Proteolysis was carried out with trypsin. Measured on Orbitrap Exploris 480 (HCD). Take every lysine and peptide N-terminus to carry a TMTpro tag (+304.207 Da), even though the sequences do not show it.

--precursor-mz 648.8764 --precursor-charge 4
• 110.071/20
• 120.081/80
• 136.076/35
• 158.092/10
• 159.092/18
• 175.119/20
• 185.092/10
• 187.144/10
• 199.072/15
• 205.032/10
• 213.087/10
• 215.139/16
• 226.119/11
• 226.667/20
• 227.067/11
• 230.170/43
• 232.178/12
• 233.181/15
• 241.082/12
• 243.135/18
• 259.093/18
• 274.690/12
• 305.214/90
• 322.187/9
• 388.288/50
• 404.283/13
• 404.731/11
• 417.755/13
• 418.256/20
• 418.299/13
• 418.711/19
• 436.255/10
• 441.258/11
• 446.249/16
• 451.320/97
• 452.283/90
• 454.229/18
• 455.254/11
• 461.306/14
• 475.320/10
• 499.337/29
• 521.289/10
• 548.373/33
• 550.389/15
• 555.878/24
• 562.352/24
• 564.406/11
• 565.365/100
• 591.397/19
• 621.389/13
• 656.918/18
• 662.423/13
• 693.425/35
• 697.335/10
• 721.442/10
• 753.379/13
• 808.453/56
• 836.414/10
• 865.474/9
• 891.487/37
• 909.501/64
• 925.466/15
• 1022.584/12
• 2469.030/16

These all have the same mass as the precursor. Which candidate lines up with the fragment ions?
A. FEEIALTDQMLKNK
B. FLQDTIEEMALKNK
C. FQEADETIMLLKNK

Answer B: FLQDTIEEMALKNK. b and y ion matches: 6 for A, 12 for B and 5 for C.

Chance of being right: 99%
Peak identities:
120.081,imm. F
187.144,internal TI-CO
215.139,internal TI
241.082,internal EE-H2O
243.135,internal IE
259.093,internal EE
305.214,tag ion
451.320,y1
452.283,b1
499.337,y3(2+)
555.878,y4(2+)
565.365,b2
591.397,y5(2+)
656.918,y6(2+)
693.425,b3
721.442,y7(2+)
808.453,b4
891.487,b5-H2O
909.501,b5
1022.584,b6